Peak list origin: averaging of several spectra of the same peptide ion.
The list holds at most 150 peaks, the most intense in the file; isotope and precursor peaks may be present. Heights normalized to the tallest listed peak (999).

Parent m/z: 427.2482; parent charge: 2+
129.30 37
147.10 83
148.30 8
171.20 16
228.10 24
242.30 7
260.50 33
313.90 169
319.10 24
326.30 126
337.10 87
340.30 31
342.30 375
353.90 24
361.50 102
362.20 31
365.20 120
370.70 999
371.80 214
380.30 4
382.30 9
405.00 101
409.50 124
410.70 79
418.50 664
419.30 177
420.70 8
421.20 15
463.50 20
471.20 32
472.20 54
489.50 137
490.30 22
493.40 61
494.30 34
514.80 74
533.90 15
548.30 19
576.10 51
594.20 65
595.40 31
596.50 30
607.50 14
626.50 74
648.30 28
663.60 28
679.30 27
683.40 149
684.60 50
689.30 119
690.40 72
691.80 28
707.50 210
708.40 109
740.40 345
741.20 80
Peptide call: IGGHQTIK (99%)
Modifications: none; Molecular formula: C37H64N12O11; Calculated mass: 852.4818 Da; Matched intensity: 69%; Backbone bonds with an ion: 7 of 7; Source protein: Regulatory protein AtoC (atoC, Q06065); Residues: 269-276; Protein's organism: Escherichia coli; Order not fixed by the main ion series: none
Ions assigned:
  147.10 y1+
  228.10 b3+
  313.90 y5++
  342.30 y6++
  361.50 y3+
  365.20 b4+
  370.70 y7++
  418.50 prec-H2O++
  472.20 y4-NH3+
  489.50 y4+
  493.40 b5+
  594.20 b6+
  626.50 y5+
  683.40 y6+
  684.60 y6+ isotope
  689.30 b7-H2O+
  707.50 b7+
  708.40 b7+ isotope
  740.40 y7+

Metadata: The analysed material came from Escherichia coli. Peptide fragmentation: CID. Fragment m/z values are accurate only to about 0.5.